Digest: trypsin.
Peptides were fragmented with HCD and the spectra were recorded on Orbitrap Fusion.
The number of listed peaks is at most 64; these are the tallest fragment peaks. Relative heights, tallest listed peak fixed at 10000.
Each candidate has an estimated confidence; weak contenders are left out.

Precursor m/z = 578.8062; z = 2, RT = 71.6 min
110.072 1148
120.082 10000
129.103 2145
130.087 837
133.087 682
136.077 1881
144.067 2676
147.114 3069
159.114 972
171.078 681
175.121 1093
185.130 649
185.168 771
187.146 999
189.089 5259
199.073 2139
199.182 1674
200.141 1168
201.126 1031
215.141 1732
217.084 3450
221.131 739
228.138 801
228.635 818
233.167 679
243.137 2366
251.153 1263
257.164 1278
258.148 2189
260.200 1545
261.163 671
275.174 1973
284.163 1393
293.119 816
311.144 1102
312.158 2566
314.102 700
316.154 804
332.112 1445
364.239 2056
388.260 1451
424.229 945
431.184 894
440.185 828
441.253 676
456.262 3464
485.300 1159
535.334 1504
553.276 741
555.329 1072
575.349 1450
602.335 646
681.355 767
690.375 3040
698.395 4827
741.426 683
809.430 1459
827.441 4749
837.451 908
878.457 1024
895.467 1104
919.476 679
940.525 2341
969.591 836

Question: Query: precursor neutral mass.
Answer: Mass (neutral) 1155.598 Da, computed as (m/z − 1.00728) × 2.

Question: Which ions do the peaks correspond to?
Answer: 147.114 y1 | 275.174 y2 | 388.260 y3 | 535.334 y4 | 698.395 y5 | 827.441 y6 | 940.525 y7 | 217.084 b2 | 129.103 y1-H2O | 130.087 y1-NH3 | 257.164 y2-H2O | 258.148 y2-NH3 | 809.430 y6-H2O | 199.073 b2-H2O | 312.158 b3-H2O | 189.089 a2 | 187.146 internal TL-CO | 215.141 internal TL | 233.167 internal FL-CO | 243.137 internal LE | 261.163 internal FL | 293.119 internal EY | 311.144 internal YF | 424.229 internal YFL | 440.185 internal EYF | 553.276 internal LEYF | 120.082 imm. F | 136.077 imm. Y

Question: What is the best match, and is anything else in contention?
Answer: DTLEYFLQK (prob. 0.99)

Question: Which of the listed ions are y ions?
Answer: y1, y2, y3, y4, y5, y6 and y7.

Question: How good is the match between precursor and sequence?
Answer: Expected m/z 578.7979; deviation +14.4 ppm.